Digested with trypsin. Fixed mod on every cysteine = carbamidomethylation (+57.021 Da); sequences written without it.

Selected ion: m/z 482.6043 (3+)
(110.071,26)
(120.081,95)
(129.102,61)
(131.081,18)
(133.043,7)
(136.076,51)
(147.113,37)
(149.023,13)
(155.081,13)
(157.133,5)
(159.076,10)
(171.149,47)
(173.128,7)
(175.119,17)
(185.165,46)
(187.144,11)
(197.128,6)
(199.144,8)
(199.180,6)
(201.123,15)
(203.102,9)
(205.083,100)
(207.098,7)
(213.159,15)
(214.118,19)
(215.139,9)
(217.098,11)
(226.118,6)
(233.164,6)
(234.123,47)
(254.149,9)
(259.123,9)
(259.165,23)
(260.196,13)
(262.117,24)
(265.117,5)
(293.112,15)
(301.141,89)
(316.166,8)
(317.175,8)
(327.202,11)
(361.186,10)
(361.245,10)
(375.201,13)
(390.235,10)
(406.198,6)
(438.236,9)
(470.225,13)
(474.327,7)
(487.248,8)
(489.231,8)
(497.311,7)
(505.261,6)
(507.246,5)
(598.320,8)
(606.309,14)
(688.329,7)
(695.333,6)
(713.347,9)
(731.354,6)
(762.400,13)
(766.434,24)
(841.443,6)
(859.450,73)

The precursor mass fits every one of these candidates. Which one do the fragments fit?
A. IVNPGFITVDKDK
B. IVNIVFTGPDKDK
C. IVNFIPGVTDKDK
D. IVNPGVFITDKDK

C
b and y ions matched: 5 for A, 5 for B, 8 for C and 6 for D.

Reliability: confident, 99%
Fragment matches: 120.081 = immonium F, 129.102 = y1-H2O, 147.113 = y1, 185.165 = a2, 213.159 = b2, 254.149 = internal PGV, 327.202 = b3, 361.186 = internal VNF, 375.201 = internal NFI, 390.235 = y3, 470.225 = internal PGVTD, 487.248 = y4-H2O, 505.261 = y4, 598.320 = internal PGVTDK, 606.309 = y5, 762.400 = y7, 841.443 = y8-H2O, 859.450 = y8